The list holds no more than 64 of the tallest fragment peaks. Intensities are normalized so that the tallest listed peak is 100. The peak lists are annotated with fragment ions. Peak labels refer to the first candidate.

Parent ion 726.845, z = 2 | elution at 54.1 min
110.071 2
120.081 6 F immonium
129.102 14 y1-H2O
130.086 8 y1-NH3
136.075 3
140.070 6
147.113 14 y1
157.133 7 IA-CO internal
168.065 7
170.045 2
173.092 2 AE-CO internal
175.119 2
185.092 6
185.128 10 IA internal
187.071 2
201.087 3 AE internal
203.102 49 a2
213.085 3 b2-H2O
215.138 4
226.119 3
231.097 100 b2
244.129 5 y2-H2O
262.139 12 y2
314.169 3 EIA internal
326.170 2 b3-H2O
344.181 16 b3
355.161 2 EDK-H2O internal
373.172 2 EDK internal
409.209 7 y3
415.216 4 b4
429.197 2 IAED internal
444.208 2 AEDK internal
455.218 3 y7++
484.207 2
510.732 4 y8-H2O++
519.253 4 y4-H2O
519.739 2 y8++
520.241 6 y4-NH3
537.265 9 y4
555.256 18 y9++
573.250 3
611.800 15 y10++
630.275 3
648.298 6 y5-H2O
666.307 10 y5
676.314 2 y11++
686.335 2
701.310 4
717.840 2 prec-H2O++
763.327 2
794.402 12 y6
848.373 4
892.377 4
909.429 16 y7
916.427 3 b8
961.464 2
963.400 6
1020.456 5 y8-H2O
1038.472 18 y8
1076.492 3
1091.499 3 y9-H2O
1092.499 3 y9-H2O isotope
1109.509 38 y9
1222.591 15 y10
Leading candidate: TEIAEDKEQFDK (near certain, 99%)
Backbone bonds with an ion: 11 of 11
Cleavage: one end was not made by the enzyme
Order taken from the database: none

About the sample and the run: For digestion, trypsin was used. Which instrument and fragmentation? Q Exactive and HCD.